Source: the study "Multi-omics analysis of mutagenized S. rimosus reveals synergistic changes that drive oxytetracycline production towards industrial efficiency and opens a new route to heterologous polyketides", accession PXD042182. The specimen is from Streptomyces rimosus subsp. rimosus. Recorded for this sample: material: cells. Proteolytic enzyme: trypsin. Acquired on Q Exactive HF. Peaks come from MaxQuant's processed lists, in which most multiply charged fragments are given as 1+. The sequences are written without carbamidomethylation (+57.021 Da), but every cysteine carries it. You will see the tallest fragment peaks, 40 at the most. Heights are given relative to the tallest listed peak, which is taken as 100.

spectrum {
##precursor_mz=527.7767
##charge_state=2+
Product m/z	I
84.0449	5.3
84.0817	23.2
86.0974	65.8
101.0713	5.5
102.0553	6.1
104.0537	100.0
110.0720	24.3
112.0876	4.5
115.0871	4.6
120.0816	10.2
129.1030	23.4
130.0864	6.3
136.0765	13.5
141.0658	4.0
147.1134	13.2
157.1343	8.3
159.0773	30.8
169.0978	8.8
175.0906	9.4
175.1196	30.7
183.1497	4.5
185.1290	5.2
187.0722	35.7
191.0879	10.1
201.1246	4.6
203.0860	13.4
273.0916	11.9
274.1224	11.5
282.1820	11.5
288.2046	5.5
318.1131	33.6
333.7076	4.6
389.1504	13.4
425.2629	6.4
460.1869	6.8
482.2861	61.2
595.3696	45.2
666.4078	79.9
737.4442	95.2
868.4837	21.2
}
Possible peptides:
1) DAMAAIGHLR (prob. 99%)
Theoretical neutral mass: 1053.5389 Da; Error: -0.1 ppm; Intensity explained: 81%; Bond coverage: 8 of 9; Protein match: DUF349 domain-containing protein (SRIMR7_34255, A0ABY3ZBG8); Observed mass: 1053.539 Da; Stretches of unproven order: D1-A2
Matched peaks:
86.0974 immonium L/I
104.0537 immonium M
110.0720 immonium H
112.0876 immonium R-NH3
157.1343 internal AI-CO
159.0773 a2
175.0906 internal AM-CO
175.1196 y1
185.1290 internal AI
187.0722 b2
203.0860 internal AM
274.1224 internal AMA
288.2046 y2
318.1131 b3
333.7076 y6²⁺
389.1504 b4
425.2629 y3
460.1869 b5
482.2861 y4
595.3696 y5
666.4078 y6
737.4442 y7
868.4837 y8